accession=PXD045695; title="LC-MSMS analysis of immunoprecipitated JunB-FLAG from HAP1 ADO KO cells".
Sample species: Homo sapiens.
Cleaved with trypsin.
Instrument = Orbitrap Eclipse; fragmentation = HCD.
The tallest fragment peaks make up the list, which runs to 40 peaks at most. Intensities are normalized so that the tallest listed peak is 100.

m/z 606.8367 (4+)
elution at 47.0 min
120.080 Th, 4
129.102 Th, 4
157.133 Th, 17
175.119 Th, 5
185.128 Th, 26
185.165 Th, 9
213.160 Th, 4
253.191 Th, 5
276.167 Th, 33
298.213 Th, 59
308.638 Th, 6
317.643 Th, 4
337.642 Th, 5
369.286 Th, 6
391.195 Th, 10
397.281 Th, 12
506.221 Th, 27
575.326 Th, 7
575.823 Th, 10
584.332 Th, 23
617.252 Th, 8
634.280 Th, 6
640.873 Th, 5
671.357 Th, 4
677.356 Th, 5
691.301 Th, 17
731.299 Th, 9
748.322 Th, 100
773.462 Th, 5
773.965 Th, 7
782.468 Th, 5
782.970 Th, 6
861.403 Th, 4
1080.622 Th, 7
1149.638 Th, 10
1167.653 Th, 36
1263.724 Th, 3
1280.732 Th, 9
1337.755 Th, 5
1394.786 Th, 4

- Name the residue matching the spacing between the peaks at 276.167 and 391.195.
  A gap of 115.028 fits aspartate (D), residue mass 115.027.

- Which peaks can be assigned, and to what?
  y1 at 175.119 | y2 at 276.167 | y3 at 391.195 | y4 at 506.221 | y5 at 634.280 | y5(2+) at 317.643 | y6 at 691.301 | y7 at 748.322 | y8 at 861.403 | b2 at 185.128 | b3 at 298.213 | b4 at 397.281 | b15(2+) at 782.468 | y5-NH3 at 617.252 | y5-H2O(2+) at 308.638 | y6-NH3(2+) at 337.642 | y7-NH3 at 731.299 | b15-H2O(2+) at 773.462 | a2 at 157.133 | a4 at 369.286 | internal LV-CO at 185.165 | internal LV at 213.160 | imm. F at 120.080 | b15-H2O(2+) isotope at 773.965 | b15(2+) isotope at 782.970

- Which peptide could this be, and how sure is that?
  ALLVPPKAKPFLSNSLGGQDDTR
Confidence: high, 99%

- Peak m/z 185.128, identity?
  m/z 185.128 is due to b2, that is, the first 2 residues (AL), charge 1+.

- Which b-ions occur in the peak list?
  b2, b3, b4 and b15.

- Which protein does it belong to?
  SH3 and PX domain-containing protein 2B (SH3PXD2B, A1X283), residues 797 to 819.